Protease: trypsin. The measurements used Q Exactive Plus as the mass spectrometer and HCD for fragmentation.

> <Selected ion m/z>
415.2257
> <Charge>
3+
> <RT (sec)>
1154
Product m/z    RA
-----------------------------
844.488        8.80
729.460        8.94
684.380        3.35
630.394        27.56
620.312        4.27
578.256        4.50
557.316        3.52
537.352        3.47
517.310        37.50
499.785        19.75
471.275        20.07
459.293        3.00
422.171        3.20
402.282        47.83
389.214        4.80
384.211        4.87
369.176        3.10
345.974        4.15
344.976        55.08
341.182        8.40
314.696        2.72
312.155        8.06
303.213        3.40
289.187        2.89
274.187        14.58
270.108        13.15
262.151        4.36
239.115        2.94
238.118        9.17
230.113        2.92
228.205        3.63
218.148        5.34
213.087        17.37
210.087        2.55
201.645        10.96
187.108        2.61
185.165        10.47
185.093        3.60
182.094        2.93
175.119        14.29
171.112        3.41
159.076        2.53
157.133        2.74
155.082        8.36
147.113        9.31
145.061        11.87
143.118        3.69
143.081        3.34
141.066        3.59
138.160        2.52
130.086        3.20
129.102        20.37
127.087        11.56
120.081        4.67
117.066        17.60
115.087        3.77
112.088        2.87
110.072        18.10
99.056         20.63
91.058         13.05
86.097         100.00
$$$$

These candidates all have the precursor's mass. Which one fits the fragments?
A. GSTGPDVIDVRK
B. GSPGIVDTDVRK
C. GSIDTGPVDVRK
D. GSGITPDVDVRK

A, which is GSTGPDVIDVRK. Ion types: b and y; matched: 11 for A, 6 for B, 6 for C and 6 for D.

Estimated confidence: firm, 99%
Fragment annotation: 86.097 = immonium L/I, 112.088 = immonium R-NH3, 117.066 = a2+, 127.087 = int. GP-CO, 129.102 = y1-H2O+, 130.086 = y1-NH3+, 141.066 = int. TG-H2O, 145.061 = b2+, 147.113 = y1+, 155.082 = int. GP, 159.076 = int. TG, 185.093 = int. PD-CO, 201.645 = y3++, 213.087 = int. PD, 270.108 = int. GPD, 303.213 = y2+, 312.155 = int. PDV, 369.176 = int. GPDV, 402.282 = y3+, 471.275 = y8++, 499.785 = y9++, 517.310 = y4+, 630.394 = y5+, 729.460 = y6+, 844.488 = y7+